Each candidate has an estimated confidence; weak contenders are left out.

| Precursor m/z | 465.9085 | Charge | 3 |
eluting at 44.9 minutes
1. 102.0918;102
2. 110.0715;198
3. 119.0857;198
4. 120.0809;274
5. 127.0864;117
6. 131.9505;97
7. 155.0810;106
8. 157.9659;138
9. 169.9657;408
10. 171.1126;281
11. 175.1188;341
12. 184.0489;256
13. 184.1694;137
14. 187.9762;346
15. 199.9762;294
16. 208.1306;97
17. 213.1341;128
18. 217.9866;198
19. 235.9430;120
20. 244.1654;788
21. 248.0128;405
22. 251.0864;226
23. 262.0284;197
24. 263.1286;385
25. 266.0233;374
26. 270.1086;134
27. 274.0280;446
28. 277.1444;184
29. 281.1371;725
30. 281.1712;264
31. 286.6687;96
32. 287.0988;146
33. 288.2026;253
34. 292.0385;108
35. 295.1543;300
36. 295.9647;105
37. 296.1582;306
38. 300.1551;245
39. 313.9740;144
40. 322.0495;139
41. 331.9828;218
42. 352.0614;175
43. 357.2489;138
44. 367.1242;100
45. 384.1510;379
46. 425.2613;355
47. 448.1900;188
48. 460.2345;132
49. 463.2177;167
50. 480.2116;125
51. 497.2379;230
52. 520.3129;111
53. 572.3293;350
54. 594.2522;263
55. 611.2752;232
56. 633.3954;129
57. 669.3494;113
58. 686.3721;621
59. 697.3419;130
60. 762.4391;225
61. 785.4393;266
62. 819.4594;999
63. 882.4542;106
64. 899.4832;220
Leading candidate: PGDNLNVNFHLR
Conf.: 99%
PTMs: none; Formula: C61H94N20O18; Error: -1.3 ppm; Share of listed intensity explained: 33%; Bonds covered: 10 of 11; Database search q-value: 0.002; Protein's organism: Mus musculus; Measured neutral mass: 1394.704 Da; Residues the ladder does not order: P1-G2
Annotated peaks:
1. 102.0918;102 unknown
2. 110.0715;198 imm(H)
3. 119.0857;198 unknown
4. 120.0809;274 imm(F)
5. 127.0864;117 a_2
6. 131.9505;97 unknown
7. 155.0810;106 b_2
8. 157.9659;138 unknown
9. 169.9657;408 unknown
10. 171.1126;281 unknown
11. 175.1188;341 y_1
12. 184.0489;256 unknown
13. 184.1694;137 unknown
14. 187.9762;346 unknown
15. 199.9762;294 unknown
16. 208.1306;97 unknown
17. 213.1341;128 y_3²⁺
18. 217.9866;198 unknown
19. 235.9430;120 unknown
20. 244.1654;788 unknown
21. 248.0128;405 unknown
22. 251.0864;226 unknown
23. 262.0284;197 unknown
24. 263.1286;385 unknown
25. 266.0233;374 unknown
26. 270.1086;134 b_3
27. 274.0280;446 unknown
28. 277.1444;184 unknown
29. 281.1371;725 unknown
30. 281.1712;264 unknown
31. 286.6687;96 y_4²⁺
32. 287.0988;146 int GDN
33. 288.2026;253 y_2
34. 292.0385;108 unknown
35. 295.1543;300 unknown
36. 295.9647;105 unknown
37. 296.1582;306 unknown
38. 300.1551;245 unknown
39. 313.9740;144 unknown
40. 322.0495;139 unknown
41. 331.9828;218 unknown
42. 352.0614;175 unknown
43. 357.2489;138 unknown
44. 367.1242;100 b_4-NH3
45. 384.1510;379 b_4
46. 425.2613;355 y_3
47. 448.1900;188 unknown
48. 460.2345;132 precursor-NH3³⁺
49. 463.2177;167 unknown
50. 480.2116;125 b_5-NH3
51. 497.2379;230 b_5
52. 520.3129;111 unknown
53. 572.3293;350 y_4
54. 594.2522;263 b_6-NH3
55. 611.2752;232 b_6
56. 633.3954;129 unknown
57. 669.3494;113 y_5-NH3
58. 686.3721;621 y_5
59. 697.3419;130 unknown
60. 762.4391;225 unknown
61. 785.4393;266 y_6
62. 819.4594;999 unknown
63. 882.4542;106 y_7-NH3
64. 899.4832;220 y_7

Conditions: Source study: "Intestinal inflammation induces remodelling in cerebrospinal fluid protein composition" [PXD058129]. In terms of species, the sample is from Mus musculus. Sample details: material: cerebrospinal fluid; extract: ENRICH-iST bead enrichment. Proteolysis was carried out with trypsin. Instrument used: Q Exactive.